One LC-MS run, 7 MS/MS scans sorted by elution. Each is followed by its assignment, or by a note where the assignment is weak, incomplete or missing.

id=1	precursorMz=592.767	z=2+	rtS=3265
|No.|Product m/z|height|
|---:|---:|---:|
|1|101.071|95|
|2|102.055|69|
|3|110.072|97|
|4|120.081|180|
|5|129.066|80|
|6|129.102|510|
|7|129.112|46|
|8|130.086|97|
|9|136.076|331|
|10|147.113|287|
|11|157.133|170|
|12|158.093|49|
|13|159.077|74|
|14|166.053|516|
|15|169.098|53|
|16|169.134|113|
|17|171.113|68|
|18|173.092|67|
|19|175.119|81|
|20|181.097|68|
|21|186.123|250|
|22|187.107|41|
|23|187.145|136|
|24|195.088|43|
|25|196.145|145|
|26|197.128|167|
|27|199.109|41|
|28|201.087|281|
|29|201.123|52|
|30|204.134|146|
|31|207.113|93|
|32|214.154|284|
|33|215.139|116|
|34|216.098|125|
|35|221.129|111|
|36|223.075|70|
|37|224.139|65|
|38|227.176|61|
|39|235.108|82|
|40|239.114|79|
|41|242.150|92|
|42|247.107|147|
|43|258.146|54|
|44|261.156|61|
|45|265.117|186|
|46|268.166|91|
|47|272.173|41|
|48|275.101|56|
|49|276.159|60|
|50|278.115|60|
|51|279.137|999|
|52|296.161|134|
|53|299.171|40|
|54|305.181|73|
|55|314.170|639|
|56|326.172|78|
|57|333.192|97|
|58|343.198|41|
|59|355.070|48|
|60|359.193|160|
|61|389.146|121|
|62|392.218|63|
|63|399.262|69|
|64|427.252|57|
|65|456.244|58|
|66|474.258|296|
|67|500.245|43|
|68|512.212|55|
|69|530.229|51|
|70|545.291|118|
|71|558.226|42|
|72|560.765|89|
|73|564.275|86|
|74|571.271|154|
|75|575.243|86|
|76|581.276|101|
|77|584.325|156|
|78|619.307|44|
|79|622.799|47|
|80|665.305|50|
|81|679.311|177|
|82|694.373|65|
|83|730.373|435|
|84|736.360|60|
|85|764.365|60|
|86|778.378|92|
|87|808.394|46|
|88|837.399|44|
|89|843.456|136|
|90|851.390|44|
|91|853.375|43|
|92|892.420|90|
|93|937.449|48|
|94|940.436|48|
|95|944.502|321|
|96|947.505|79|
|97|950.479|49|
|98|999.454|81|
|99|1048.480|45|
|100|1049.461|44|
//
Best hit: EYNVDC[+57.0215]VTGK
Assignment confidence: 90%
Matched intensity: 21%
Peak annotations:
a1	102.055
y1-H2O	129.102
y1-NH3	130.086
immonium Y	136.076
y1	147.113
y2-H2O	186.123
y2-NH3	187.107
y2	204.134
a2	265.117
b2-H2O	275.101
y3	305.181
b3-H2O	389.146
y5	564.275
y6	679.311
y7	778.378
y8	892.420

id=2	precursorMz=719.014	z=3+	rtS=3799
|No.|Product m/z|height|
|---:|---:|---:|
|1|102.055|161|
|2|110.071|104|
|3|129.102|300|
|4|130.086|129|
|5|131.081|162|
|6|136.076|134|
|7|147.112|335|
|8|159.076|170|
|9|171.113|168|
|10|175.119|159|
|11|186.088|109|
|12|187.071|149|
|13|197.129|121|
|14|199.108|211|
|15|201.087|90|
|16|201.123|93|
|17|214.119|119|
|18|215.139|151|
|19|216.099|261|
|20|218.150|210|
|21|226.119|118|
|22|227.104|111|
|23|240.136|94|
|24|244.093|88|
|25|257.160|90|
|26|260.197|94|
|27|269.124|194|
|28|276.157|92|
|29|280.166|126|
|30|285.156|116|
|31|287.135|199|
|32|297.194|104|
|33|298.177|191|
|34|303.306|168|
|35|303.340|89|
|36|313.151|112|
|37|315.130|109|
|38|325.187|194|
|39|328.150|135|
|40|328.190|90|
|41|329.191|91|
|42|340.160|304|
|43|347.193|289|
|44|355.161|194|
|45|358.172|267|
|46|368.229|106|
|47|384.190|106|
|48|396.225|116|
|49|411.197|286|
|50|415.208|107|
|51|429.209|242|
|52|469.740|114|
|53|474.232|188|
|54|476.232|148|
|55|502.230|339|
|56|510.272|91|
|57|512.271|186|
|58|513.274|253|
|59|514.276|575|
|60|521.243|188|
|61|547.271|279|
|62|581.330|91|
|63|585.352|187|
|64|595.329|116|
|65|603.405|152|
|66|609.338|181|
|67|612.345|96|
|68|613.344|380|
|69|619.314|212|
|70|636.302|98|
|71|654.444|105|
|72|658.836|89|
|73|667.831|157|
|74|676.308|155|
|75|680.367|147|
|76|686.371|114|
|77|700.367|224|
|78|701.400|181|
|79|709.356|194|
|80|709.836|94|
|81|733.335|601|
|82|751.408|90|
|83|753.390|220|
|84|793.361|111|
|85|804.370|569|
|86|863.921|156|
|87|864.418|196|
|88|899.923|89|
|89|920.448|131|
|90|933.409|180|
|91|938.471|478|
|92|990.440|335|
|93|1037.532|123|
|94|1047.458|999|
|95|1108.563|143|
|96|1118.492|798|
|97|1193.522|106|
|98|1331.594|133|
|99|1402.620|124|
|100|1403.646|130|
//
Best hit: SAGAAAPAGVAGGVAGGEAGEAEAEK
Assignment confidence: 99%
Matched intensity: 56%
Termini: one end was not made by the enzyme
Peak annotations:
immonium E	102.055
y1-H2O	129.102
y1-NH3	130.086
a2	131.081
y1	147.112
b2	159.076
int. VA	171.113
int. AGG	186.088
int. GE	187.071
int. EA	201.087
int. AAA	214.119
b3	216.099
int. PAG	226.119
int. AAP	240.136
int. GGE	244.093
b4-H2O	269.124
y2	276.157
int. GVAG	285.156
b4	287.135
int. AGGE	315.130
int. PAGV	325.187
b5-H2O	340.160
y3	347.193
b5	358.172
int. PAGVA	396.225
b6-H2O	411.197
b6	429.209
y4	476.232
y5	547.271
b9-H2O	636.302
y6	676.308
y7	733.335
b10	753.390
y8	804.370
y20²⁺	863.921
y20²⁺ iso1	864.418
b13-H2O	920.448
y9	933.409
b13	938.471
y10	990.440
b14	1037.532
y11	1047.458
b15	1108.563
y12	1118.492
y15	1331.594
y16	1402.620

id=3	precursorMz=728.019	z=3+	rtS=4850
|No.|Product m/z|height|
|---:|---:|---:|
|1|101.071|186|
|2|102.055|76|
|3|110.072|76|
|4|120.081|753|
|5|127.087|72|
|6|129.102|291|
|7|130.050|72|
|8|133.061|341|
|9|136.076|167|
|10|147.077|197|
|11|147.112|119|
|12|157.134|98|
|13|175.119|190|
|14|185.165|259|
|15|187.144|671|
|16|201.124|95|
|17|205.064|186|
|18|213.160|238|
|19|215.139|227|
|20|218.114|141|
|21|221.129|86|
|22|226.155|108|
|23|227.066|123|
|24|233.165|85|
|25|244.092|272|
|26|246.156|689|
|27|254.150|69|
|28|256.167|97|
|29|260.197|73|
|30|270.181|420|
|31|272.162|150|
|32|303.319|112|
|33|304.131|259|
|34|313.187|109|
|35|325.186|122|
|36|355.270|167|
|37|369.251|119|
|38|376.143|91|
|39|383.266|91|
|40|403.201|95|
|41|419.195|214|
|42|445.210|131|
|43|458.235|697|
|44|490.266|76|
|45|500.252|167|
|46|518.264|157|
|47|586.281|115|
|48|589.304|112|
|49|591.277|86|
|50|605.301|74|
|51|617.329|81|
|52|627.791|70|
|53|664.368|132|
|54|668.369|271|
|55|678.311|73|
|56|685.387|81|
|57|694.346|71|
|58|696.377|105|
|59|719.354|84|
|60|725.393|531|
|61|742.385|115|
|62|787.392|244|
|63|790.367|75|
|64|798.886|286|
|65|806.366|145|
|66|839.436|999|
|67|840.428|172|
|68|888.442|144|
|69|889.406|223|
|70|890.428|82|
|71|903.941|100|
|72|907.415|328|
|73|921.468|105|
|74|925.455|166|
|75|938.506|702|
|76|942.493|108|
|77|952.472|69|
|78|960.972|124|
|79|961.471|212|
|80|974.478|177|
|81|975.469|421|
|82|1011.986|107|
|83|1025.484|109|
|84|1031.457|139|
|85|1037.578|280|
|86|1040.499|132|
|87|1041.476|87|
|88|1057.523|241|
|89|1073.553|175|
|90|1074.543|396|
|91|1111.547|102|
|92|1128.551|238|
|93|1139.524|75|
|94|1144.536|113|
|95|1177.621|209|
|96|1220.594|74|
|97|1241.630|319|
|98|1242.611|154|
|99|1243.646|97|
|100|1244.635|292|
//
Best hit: KPDYSSQTFADSLRPINEN
Assignment confidence: 99%
Matched intensity: 28%
Termini: one end was not made by the enzyme
Peak annotations:
immonium Q	101.071
immonium E	102.055
immonium F	120.081
y1	133.061
immonium Y	136.076
b2	226.155
y2-H2O	244.092
a3	313.187
int. PIN	325.186
y3	376.143
b8-H2O²⁺	445.210
y5	586.281
b5	591.277
b6	678.311
y6	742.385
y14-H2O²⁺	787.392
b14-NH3²⁺	790.367
b14²⁺	798.886
b7	806.366
b8-H2O	889.406
b16²⁺	903.941
b8	907.415
y8	942.493
b17-NH3²⁺	952.472
b17²⁺	960.972
b17²⁺ iso1	961.471
b18²⁺	1025.484
y9-NH3	1040.499
y9	1057.523
y10-NH3	1111.547
y10	1128.551

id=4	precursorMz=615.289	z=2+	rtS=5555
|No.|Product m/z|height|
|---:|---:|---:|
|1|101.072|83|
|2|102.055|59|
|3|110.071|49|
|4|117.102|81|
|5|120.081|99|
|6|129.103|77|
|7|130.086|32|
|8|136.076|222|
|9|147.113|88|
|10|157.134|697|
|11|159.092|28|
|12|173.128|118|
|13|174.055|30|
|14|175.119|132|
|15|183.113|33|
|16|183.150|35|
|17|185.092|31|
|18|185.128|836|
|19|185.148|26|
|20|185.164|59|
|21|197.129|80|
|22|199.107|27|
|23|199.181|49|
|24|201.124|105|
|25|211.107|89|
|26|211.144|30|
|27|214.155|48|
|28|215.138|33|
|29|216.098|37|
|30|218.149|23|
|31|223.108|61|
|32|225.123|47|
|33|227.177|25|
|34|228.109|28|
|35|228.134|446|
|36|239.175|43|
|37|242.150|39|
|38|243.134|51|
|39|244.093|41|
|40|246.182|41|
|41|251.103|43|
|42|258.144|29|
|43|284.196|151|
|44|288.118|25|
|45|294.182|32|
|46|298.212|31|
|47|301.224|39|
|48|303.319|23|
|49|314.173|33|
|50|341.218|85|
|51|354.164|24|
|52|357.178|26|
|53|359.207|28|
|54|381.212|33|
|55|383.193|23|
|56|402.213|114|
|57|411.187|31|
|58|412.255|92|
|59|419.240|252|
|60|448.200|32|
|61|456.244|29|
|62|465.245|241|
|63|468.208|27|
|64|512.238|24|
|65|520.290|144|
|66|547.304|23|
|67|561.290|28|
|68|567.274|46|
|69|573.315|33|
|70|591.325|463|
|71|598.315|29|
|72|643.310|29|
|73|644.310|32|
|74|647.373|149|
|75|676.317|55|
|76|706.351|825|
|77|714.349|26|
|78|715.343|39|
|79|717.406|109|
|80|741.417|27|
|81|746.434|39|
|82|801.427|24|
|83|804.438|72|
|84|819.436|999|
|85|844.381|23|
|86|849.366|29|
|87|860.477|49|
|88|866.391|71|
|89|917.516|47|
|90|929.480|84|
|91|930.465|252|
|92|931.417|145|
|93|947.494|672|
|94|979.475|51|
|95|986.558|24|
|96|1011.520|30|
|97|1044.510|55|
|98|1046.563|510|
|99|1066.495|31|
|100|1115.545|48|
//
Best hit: YSIW[+3.9949]DIEDGK
Assignment confidence: 40%
Peak annotations:
immonium E	102.055
y1-H2O	129.103
y1-NH3	130.086
immonium Y	136.076
y1	147.113
immonium W	159.092
a2	223.108
b2	251.103
y4	448.200
y5	561.290
y6	676.317
y7-NH3	849.366
y7	866.391
y8	979.475
y9	1066.495

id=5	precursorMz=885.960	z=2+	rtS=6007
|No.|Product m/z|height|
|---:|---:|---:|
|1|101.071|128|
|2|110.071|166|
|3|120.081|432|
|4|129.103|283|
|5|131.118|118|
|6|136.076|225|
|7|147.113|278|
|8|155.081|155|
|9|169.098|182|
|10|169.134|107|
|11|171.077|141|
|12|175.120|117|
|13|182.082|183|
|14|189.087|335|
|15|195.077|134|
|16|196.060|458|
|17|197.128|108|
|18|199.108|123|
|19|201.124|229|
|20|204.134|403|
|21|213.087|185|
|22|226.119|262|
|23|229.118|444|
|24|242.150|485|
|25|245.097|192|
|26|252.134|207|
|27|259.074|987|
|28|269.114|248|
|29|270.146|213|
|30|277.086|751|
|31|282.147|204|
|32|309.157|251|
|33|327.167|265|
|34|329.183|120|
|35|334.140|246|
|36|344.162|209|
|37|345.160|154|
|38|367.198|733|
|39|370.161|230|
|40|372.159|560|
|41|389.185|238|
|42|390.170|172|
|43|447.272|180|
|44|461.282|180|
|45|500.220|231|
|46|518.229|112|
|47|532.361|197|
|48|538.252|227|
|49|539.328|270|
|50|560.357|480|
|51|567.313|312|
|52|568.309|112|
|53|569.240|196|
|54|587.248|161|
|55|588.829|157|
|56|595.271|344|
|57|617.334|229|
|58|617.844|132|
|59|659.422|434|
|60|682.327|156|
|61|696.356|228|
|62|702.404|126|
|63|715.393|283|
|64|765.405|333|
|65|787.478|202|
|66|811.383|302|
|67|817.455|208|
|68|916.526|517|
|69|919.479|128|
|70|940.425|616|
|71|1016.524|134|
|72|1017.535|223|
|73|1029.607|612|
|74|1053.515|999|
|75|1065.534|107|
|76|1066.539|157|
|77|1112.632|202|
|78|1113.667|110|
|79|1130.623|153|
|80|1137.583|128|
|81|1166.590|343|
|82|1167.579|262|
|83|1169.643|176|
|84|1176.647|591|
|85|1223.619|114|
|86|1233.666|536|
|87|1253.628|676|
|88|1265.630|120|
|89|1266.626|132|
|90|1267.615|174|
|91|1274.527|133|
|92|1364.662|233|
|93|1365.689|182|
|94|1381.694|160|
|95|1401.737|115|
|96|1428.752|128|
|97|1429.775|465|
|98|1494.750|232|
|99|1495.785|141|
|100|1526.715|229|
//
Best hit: VPIHIVQELM[+15.9949]GPATSY
Assignment confidence: 99%
Matched intensity: 30%
Termini: one end was not made by the enzyme
Peak annotations:
immonium Q	101.071
immonium H	110.071
immonium Y	136.076
a2	169.134
y1	182.082
b2	197.128
int. GPA	226.119
int. PAT-H2O	252.134
y2	269.114
int. PAT	270.146
int. GPAT	327.167
y3	370.161
int. ELM[+15.9949]-H2O	372.159
int. ELM[+15.9949]	390.170
b4	447.272
int. QELM[+15.9949]	518.229
a5	532.361
y5	538.252
b5	560.357
b10²⁺	588.829
y6	595.271
b11²⁺	617.334
b6	659.422
b7	787.478
b8	916.526
b9	1029.607
b10	1176.647
b11	1233.666

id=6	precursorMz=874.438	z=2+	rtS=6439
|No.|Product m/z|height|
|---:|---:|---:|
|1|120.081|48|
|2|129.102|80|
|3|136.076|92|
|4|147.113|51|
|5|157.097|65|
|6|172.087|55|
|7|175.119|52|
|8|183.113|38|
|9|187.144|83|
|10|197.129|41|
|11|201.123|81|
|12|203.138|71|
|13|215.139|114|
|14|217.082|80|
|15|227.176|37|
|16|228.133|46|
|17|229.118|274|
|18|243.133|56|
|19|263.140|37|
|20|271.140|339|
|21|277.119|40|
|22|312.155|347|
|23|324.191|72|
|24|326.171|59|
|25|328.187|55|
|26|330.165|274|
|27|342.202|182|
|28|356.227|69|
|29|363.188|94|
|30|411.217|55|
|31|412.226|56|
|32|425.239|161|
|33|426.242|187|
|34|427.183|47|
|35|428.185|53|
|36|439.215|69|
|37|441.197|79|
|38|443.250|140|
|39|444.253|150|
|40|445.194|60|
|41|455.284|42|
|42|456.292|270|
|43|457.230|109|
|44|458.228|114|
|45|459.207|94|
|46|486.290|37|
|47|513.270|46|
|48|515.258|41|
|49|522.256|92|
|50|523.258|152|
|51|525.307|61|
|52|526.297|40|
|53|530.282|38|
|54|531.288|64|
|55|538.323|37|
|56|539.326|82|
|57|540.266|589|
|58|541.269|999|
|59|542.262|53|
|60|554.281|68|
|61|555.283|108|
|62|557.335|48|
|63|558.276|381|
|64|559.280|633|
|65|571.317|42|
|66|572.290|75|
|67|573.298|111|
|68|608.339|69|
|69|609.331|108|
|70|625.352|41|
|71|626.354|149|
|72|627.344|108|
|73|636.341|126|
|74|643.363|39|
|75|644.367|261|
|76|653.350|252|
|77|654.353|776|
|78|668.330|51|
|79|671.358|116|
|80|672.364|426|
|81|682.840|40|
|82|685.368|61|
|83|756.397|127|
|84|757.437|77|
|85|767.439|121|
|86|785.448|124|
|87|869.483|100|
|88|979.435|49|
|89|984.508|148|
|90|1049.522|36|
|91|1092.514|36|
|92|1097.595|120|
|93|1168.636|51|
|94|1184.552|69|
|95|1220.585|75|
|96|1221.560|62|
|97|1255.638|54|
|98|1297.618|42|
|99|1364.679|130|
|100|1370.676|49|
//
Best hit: LTYDSALDIANDPLAR
Assignment confidence: 90%
Matched intensity: 13%
Termini: one end was not made by the enzyme
Peak annotations:
immonium Y	136.076
y1	175.119
a2	187.144
b2-H2O	197.129
b2	215.139
y8-H2O²⁺	426.242
y4	456.292
y5	571.317
y6-NH3	668.330
y6	685.368
y7	756.397
y8	869.483
y9	984.508
y10	1097.595
y11	1168.636
y13	1370.676

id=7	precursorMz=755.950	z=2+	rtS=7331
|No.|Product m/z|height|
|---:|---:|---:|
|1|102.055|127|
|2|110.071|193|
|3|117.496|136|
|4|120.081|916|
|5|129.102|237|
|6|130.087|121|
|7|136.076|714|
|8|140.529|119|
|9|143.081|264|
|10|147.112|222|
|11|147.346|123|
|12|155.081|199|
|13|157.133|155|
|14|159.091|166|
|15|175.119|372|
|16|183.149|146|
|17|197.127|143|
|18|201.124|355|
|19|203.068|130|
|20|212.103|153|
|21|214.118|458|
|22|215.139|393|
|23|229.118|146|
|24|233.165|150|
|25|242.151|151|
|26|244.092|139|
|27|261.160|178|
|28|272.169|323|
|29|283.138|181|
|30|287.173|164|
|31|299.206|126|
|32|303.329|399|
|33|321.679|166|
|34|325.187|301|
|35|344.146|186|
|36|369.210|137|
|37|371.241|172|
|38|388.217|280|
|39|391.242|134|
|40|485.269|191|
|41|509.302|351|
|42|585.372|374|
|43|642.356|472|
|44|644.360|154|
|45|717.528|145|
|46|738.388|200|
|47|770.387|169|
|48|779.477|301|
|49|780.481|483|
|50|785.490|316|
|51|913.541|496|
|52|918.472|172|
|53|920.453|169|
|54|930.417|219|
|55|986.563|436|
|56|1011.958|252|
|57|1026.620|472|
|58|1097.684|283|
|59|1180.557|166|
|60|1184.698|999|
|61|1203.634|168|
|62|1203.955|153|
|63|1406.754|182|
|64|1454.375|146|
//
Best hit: AAAISALQSLLTVPR
Assignment confidence: 99%
Matched intensity: 28%
Termini: one end was not made by the enzyme
Peak annotations:
b2	143.081
y1	175.119
b3	214.118
y2	272.169
y3	371.241
b6	485.269
y5	585.372
y7	785.490
y8	913.541
y9	1026.620
y10	1097.684
y11	1184.698

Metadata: Protease for the digest: trypsin. Fragmentation was done with HCD.